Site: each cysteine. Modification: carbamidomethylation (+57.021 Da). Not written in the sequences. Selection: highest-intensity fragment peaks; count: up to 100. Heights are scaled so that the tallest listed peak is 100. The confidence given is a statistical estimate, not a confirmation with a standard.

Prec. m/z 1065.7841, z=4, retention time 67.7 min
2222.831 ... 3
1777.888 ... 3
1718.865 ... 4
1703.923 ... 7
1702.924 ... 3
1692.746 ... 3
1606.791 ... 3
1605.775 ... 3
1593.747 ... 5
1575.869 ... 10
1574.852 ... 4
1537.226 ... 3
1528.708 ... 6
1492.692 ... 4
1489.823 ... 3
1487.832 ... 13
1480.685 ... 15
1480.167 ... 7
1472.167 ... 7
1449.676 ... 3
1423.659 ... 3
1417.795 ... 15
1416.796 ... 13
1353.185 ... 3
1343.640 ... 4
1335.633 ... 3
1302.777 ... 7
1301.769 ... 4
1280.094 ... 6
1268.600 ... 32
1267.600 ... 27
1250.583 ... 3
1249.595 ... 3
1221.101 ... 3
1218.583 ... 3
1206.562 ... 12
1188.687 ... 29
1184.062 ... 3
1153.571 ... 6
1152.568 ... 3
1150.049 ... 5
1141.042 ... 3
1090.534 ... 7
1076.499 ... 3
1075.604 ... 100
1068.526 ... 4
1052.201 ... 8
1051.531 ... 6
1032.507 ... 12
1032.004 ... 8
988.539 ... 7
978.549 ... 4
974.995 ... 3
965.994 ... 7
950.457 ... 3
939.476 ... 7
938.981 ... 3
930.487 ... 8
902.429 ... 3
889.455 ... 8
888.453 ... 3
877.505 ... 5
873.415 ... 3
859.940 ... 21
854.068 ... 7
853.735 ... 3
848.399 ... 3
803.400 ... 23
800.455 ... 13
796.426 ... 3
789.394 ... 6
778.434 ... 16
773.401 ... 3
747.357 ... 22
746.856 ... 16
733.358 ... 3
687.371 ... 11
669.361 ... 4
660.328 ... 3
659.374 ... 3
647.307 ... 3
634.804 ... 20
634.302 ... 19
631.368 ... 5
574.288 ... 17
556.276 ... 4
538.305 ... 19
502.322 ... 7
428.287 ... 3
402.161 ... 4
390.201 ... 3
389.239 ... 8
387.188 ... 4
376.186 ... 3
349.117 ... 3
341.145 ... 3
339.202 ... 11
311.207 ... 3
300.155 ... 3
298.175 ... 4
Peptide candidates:
* VGIDKMEEHLDPGALLGTADSM(+15.99)NFGASADILPTVFEILEK: 99%
Modified residues: oxidation on M22; Elemental formula: C188H299N45O63S2; Calculated monoisotopic mass: 4259.1018 Da; Mass error: +1.3 ppm; Bonds covered: 22 of 39; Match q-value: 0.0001; Source protein: 5,10-methenyltetrahydromethanopterin hydrogenase (hmd, O27211); Protein's organism: Methanothermobacter thermautotrophicus; Observed mass: 4259.107 Da
Assignments:
- 298.175: PTV internal
- 300.155: ADI internal
- 339.202: PGAL internal
- 341.145: DPGA internal
- 349.117: SM(+15.99)N internal
- 376.186: VFE internal
- 387.188: SADI internal
- 389.239: y_3
- 390.201: FEI internal
- 502.322: y_4
- 538.305: y_9²⁺
- 574.288: PTVFE internal
- 631.368: y_5
- 634.302: b_11²⁺
- 634.804: b_11²⁺ iso1
- 687.371: PTVFEI internal
- 746.856: b_14²⁺
- 747.357: b_14²⁺ iso1
- 778.434: y_6
- 803.400: b_15²⁺
- 859.940: b_16²⁺
- 877.505: y_7
- 888.453: b_17²⁺
- 902.429: b_8
- 938.981: b_18²⁺
- 978.549: y_8
- 1032.004: b_20²⁺
- 1032.507: b_20²⁺ iso1
- 1075.604: y_9
- 1152.568: b_10
- 1184.062: y_22-NH3²⁺
- 1188.687: y_10
- 1249.595: b_11-H2O
- 1250.583: b_11-NH3
- 1267.600: b_11
- 1268.600: b_11 iso1
- 1301.769: y_11
- 1343.640: b_26²⁺
- 1416.796: y_12
- 1417.795: y_12 iso1
- 1480.167: b_29²⁺
- 1487.832: y_13
- 1492.692: b_14
- 1574.852: y_14
- 1605.775: b_15
- 1606.791: b_15 iso1
- 1702.924: y_16
- 1718.865: b_16

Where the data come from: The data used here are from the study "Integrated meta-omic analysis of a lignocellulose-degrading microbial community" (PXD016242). Sample conditions: organism: SEM1b microbial consortium (Ruminiclostridium thermocellum, Coprothermobacter proteolyticus, Methanothermobacter thermautotrophicus and others); material: cells from culture; medium: spruce cellulose medium; time: 13 h. Enzyme used for proteolysis: trypsin. MS instrument: Q Exactive | fragmentation: HCD.